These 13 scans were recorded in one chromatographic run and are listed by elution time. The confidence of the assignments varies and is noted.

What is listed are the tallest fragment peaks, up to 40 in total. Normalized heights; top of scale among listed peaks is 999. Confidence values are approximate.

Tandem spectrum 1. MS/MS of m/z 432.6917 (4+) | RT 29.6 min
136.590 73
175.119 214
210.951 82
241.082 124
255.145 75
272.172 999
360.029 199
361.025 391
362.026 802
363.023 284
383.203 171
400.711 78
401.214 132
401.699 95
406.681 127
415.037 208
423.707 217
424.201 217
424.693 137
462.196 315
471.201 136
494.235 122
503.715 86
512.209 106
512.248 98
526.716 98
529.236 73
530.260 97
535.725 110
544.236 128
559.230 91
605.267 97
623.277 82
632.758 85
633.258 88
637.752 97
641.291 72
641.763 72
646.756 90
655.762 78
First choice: EED[Dehydrated]RKDGEEQEEPR
P(correct): 30%
Runners-up: EE[Dehydrated]DRKDGEEQEEPR (25%); E[Dehydrated]EDRKDGEEQEEPR (25%); EEDRKD[Dehydrated]GEEQEEPR (5%)
The site of the modification is ambiguous.
Species: Homo sapiens
Ion assignments, assuming the first: y_2+ (272.172); b_8-H2O++ (462.196); y_1+ (175.119); y_3-H2O+ (383.203); b_8++ (471.201); y_3+ (401.214); b_7++ (406.681); b_2-H2O+ (241.082); b_9++ (535.725); b_4+ (512.209); y_4-H2O+ (512.248); b_9-H2O++ (526.716); y_4+ (530.260); b_5-NH3+ (623.277); b_11-NH3++ (655.762); y_2-NH3+ (255.145); y_2++ (136.590); y_5-NH3+ (641.291)

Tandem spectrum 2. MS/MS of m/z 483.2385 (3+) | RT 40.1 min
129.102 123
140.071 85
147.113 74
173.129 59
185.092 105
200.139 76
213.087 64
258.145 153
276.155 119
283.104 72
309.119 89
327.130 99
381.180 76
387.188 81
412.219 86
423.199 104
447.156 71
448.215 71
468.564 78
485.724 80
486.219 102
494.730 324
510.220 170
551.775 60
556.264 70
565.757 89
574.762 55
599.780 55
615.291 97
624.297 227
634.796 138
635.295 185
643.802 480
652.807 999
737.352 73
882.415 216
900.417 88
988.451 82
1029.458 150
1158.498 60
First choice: VTVEHPDKLEEK + an aluminium ion in place of three protons (+23.958 Da) (site open)
P(correct): 40%
Runners-up: none
Ion assignments: y_10++ (624.297); y_7+ (882.415); y_2-H2O+ (258.145); y_1-H2O+ (129.102); y_2+ (276.155); y_10-H2O++ (615.291); y_9-H2O++ (565.757); y_3-H2O+ (387.188); y_1+ (147.113); a_2+ (173.129); y_9++ (574.762)

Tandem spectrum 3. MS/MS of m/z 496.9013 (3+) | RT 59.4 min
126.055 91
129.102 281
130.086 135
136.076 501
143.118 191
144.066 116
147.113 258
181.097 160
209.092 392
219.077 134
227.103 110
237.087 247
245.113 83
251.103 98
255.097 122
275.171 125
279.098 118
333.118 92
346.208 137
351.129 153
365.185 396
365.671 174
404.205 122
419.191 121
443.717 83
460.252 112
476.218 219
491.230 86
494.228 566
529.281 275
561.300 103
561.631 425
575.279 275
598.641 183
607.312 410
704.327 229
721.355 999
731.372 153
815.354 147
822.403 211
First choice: YDIKDVGVDNAGAK and an aluminium ion in place of three protons (+23.958 Da), position not fixed by the fragments
P(correct): 90%
Runners-up: none
Species: Escherichia coli
Ion assignments: immonium Y (136.076); y_1-H2O+ (129.102); y_6+ (575.279); y_1+ (147.113); y_8+ (731.372); b_7+ (815.354); y_4+ (346.208); y_1-NH3+ (130.086); y_3+ (275.171); y_12+++ (404.205); b_2+ (279.098); y_5+ (460.252); a_2+ (251.103); p-NH3+++ (491.230)

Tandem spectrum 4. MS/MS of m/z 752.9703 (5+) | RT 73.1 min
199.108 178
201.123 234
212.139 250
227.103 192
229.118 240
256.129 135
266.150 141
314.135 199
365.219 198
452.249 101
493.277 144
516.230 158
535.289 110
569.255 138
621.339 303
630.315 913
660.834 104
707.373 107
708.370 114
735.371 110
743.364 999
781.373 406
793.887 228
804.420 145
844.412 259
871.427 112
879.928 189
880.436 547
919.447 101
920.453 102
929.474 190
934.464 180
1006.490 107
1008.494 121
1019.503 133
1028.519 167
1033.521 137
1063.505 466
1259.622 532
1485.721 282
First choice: VEEASPPAVQQPTDPASPTVATTPEPVGSDAGDKNATK selected as M+1
P(correct): 90%
Runners-up: none
PTMs: none
Species: Homo sapiens
Ion assignments: y_15++ (743.364); y_13++ (630.315); b_9+ (880.436); y_13+ (1259.622); y_11+ (1063.505); b_8+ (781.373); internal PPAVQQ (621.339); y_15+ (1485.721); y_17++ (844.412); b_2+ (229.118); a_2+ (201.123); y_16++ (793.887); internal PTD (314.135); internal PPAV (365.219); internal PE (227.103); y_18++ (879.928); internal PT (199.108); y_21++ (1028.519); b_5+ (516.230); y_8+ (804.420); internal PPAVQ (493.277); internal PPA (266.150); internal PTDPAS (569.255); internal ASP (256.129); y_21-H2O++ (1019.503); b_10+ (1008.494); y_10+ (1006.490); y_19-H2O++ (920.453); y_9+ (919.447)

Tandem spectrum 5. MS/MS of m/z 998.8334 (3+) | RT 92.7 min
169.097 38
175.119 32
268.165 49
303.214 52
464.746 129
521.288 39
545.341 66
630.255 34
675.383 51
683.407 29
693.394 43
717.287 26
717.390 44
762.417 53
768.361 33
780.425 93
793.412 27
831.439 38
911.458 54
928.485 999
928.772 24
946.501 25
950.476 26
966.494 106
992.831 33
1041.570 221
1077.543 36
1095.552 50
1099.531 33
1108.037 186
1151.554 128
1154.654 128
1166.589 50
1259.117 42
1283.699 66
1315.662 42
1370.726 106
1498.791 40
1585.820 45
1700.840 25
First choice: D[Dehydrated]PAVISKSPSMAQDSGASELLPNGDLEKR
P(correct): 85%
Runners-up: none
PTMs: dehydration on D1
Error: +0.7 ppm
Species: Homo sapiens
Ion assignments: y_8+ (928.485); y_9+ (1041.570); y_21++ (1108.037); y_8++ (464.746); y_22++ (1151.554); y_10+ (1154.654); y_12+ (1370.726); y_28+++ (966.494); b_8+ (780.425); y_11+ (1283.699); y_4+ (545.341); y_8-NH3+ (911.458); b_8-H2O+ (762.417); y_2+ (303.214); b_7-H2O+ (675.383); b_12+ (1166.589); b_11+ (1095.552); internal PAV (268.165); y_15+ (1585.820); y_6+ (717.390); b_7+ (693.394); y_25++ (1315.662); y_24++ (1259.117); y_14+ (1498.791); y_9++ (521.288); internal PA (169.097); y_7+ (831.439); b_11-H2O+ (1077.543); internal PSMAQD (630.255); b_16-H2O++ (768.361); y_21-NH3++ (1099.531); p-H2O+++ (992.831); y_1+ (175.119); y_15++ (793.412); y_18++ (950.476); y_16+ (1700.840); b_10-H2O+ (946.501)

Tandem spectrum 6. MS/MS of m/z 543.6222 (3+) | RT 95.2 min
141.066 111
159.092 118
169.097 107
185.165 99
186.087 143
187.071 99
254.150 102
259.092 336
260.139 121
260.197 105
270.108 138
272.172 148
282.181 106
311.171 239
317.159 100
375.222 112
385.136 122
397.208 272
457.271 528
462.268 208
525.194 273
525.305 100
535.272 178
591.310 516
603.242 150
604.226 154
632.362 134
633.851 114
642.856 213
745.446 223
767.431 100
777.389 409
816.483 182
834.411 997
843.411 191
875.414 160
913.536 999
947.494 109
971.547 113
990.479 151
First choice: [Carbamidomethyl]-TWEEIPALDKELK
P(correct): 75%
Runners-up: none
Ion assignments: y_8+ (913.536); y_8++ (457.271); internal PALD (397.208); y_6+ (745.446); y_11++ (642.856); y_7+ (816.483); b_4+ (603.242); y_5+ (632.362); immonium W (159.092); y_11-H2O++ (633.851); internal IPA (282.181); y_2+ (260.197); a_2+ (317.159); internal PALDK (525.305)

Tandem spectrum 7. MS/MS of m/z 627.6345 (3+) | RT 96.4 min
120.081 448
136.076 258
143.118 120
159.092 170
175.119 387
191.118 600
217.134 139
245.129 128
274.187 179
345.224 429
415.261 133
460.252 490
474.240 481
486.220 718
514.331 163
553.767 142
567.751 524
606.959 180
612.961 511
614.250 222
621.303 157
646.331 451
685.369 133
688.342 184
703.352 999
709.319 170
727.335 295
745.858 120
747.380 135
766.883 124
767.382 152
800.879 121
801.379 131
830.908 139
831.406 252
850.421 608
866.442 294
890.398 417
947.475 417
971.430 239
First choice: AFQDKLYPFTWDAVR with an aluminium ion in place of three protons (+23.958 Da); the site is not settled
P(correct): 90%
Runners-up: none
Species: Escherichia coli
Ion assignments: a_2+ (191.118); y_4+ (460.252); y_5+ (646.331); immonium F (120.081); y_3+ (345.224); b_7+ (890.398); y_1+ (175.119); b_6+ (727.335); immonium Y (136.076); b_5+ (614.250); y_2+ (274.187); immonium W (159.092); b_6-H2O+ (709.319); y_6+ (747.380)

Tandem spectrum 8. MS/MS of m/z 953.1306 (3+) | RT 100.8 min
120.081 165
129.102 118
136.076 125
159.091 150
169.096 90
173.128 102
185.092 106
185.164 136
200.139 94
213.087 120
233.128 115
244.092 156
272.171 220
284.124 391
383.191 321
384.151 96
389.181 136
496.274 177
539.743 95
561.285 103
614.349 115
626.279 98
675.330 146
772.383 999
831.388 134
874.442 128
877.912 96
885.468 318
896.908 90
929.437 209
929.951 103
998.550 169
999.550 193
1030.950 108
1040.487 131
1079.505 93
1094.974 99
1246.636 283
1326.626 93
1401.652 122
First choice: DPAVISKSPSMAQ[Deamidated]DSGASELLPNGDLEK
P(correct): 85%
Runners-up: DPAVISKSPSMAQDSGASELLPNGDLEK selected as M+1 (5%)
The 1 Da shift has two readings: isotope or deamidation.
PTMs: deamidation on Q13
Error: +0.0 ppm
Species: Homo sapiens
Ion assignments, assuming the first: y_7+ (772.383); b_3+ (284.124); b_4+ (383.191); y_8+ (885.468); y_18-H2O++ (929.437); y_9+ 13C (999.550); b_5+ (496.274); y_9+ (998.550); y_6+ (675.330); b_2+ (213.087); y_1-H2O+ (129.102); a_2+ (185.092); y_5+ (561.285); internal PNGDLE (626.279); internal PNGD (384.151); internal PA (169.096)

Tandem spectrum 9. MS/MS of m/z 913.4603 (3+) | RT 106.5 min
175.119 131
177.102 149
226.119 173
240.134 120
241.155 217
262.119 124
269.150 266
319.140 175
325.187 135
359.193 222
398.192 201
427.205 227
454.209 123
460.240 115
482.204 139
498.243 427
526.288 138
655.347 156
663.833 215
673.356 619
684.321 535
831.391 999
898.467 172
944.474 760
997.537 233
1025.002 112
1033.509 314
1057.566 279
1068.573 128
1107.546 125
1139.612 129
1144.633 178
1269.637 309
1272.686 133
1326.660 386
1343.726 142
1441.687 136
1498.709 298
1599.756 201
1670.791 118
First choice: [Delta:H(2)C(2)]-LEEKFPQVAATGDGPDIIFWAHDR
P(correct): 90%
Runners-up: none
PTMs: an acetaldehyde adduct on the N-terminus
Error: +3.3 ppm
Species: Escherichia coli
Ion assignments: y_6+ (831.391); y_7+ (944.474); b_5+ (673.356); y_5+ (684.321); y_4+ (498.243); y_11+ (1326.660); y_19++ (1033.509); y_10+ (1269.637); y_13+ (1498.709); y_8+ (1057.566); b_2+ (269.150); b_8+ (997.537); y_3+ (427.205); a_2+ (241.155); y_11++ (663.833); b_3+ (398.192); y_14+ (1599.756); internal PQ (226.119); b_7+ (898.467); b_5-H2O+ (655.347); b_4+ (526.288); y_12+ (1441.687); internal PQV (325.187); y_1+ (175.119); b_10+ (1139.612); b_9+ (1068.573); y_15+ (1670.791); y_19-NH3++ (1025.002)

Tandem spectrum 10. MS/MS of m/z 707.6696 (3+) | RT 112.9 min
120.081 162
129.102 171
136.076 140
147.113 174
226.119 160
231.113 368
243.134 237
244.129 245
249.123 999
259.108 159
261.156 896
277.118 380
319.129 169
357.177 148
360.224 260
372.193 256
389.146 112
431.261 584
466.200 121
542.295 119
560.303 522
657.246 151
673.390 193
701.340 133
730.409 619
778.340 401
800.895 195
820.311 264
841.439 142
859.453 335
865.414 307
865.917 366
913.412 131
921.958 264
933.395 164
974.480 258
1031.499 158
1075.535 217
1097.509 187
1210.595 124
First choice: EFLENYLLTDEGLEAVNK with an aluminium ion in place of three protons (+23.958 Da); the site is not settled
P(correct): 90%
Runners-up: none
Species: Escherichia coli
Ion assignments: a_2+ (249.123); y_2+ (261.156); y_7+ (730.409); y_4+ (431.261); y_5+ (560.303); b_2+ (277.118); y_8+ (859.453); b_6+ (820.311); y_3+ (360.224); y_9+ (974.480); b_3-H2O+ (372.193); y_2-NH3+ (244.129); internal LE (243.134); y_10+ (1075.535); y_6+ (673.390); y_1+ (147.113); y_1-H2O+ (129.102); b_7+ (933.395); immonium F (120.081); b_2-H2O+ (259.108); b_5+ (657.246); y_8-H2O+ (841.439); immonium Y (136.076); y_5-H2O+ (542.295)

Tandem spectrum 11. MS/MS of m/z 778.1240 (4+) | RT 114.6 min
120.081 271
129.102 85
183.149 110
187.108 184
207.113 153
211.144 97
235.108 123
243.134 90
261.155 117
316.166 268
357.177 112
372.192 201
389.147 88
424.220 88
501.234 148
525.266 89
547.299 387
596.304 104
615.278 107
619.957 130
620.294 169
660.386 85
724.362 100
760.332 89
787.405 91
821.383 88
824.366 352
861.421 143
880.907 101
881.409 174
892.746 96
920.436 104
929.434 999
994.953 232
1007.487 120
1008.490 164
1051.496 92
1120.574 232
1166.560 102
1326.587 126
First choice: FSVVC[Carbamidomethyl]VEK[Acetyl]LM[Oxidation]PLSSFC[Carbamidomethyl]SAFHQATYNK selected as M+1
P(correct): 99%
Runners-up: none
PTMs: carbamidomethylation on C5, acetylation on K8, oxidation on M10 and carbamidomethylation on C16
Species: Homo sapiens
Ion assignments: y_16++ (929.434); y_14++ (824.366); immonium F (120.081); b_3-H2O+ (316.166); internal SV (187.108); y_15++ 13C (881.409); y_16+++ 13C (620.294); y_8+ (1008.490); a_2+ (207.113); y_7+ (861.421); y_16+++ (619.957); y_11+ (1326.587); b_2+ (235.108); y_2+ (261.155); internal PL-CO (183.149); y_16-H2O++ (920.436); y_5+ (596.304); y_10+ (1166.560); y_15++ (880.907); y_6+ (724.362); internal PL (211.144); y_22+++ (892.746); y_4+ (525.266); b_7+ (821.383); y_3+ (424.220); internal C[Carbamidomethyl]VE (389.147); y_1-H2O+ (129.102)

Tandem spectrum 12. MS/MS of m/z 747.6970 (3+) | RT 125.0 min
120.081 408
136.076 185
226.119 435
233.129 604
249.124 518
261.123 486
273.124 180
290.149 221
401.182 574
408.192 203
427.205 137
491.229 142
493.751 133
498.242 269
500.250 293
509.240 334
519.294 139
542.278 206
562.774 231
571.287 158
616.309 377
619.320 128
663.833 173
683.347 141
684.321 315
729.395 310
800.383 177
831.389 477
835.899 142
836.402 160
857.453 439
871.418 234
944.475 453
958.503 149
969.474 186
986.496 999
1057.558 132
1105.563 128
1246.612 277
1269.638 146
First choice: [Formyl]-FPQVAATGDGPDIIFWAHDR
P(correct): 90%
Runners-up: none
PTMs: formylation on the N-terminus
Error: +1.8 ppm
Species: Escherichia coli
Ion assignments: b_3+ (401.182); y_6+ (831.389); y_7+ (944.475); immonium F (120.081); y_5+ (684.321); b_4+ (500.250); y_4+ (498.242); y_16++ (871.418); y_2+ (290.149); b_2+ (273.124); y_11++ (663.833); y_15++ 13C (836.402); b_5+ (571.287); y_10+ (1269.638); y_15++ (835.899); y_3+ (427.205); y_8+ (1057.558)

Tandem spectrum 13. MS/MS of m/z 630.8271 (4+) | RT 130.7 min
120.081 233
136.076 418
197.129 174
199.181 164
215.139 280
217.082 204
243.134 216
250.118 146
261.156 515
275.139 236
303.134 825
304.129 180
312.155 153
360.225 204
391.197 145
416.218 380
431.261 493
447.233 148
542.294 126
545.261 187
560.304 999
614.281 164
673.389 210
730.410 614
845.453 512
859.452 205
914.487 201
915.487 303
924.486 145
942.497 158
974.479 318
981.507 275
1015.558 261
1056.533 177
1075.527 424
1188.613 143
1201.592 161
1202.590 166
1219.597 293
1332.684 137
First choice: ELAKEFLE[Dehydrated]NYLLTDEGLEAVNK
P(correct): 40%
Runners-up: ELAKE[Dehydrated]FLENYLLTDEGLEAVNK (40%)
The site of the modification is ambiguous.
Species: Escherichia coli
Ion assignments, assuming the first: y_5+ (560.304); y_7+ (730.410); y_2+ (261.156); y_4+ (431.261); y_10+ (1075.527); immonium Y (136.076); y_9+ (974.479); b_10+ (1219.597); a_2+ (215.139); immonium F (120.081); b_2+ (243.134); y_6+ (673.389); y_8+ (859.452); y_3+ (360.225); internal TD (217.082); b_9+ (1056.533); b_10-H2O+ 13C (1202.590); b_10-H2O+ (1201.592); b_8+ (942.497); internal NYL (391.197); b_8-H2O+ (924.486); y_11+ (1188.613); b_11+ (1332.684); y_5-H2O+ (542.294)

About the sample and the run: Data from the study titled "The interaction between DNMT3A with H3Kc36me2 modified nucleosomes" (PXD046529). The sample derives from Homo sapiens. Sample conditions: material: recombinant DNMT3A1 (1-427) in complex with H3Kc36me2 nucleosomes; treatment: EDC/sulfo-NHS cross-linking; extract: gel bands above DNMT3A1 1-427, tryptic digest. Enzymatic digestion was performed using trypsin. Instrument | Orbitrap Fusion Lumos.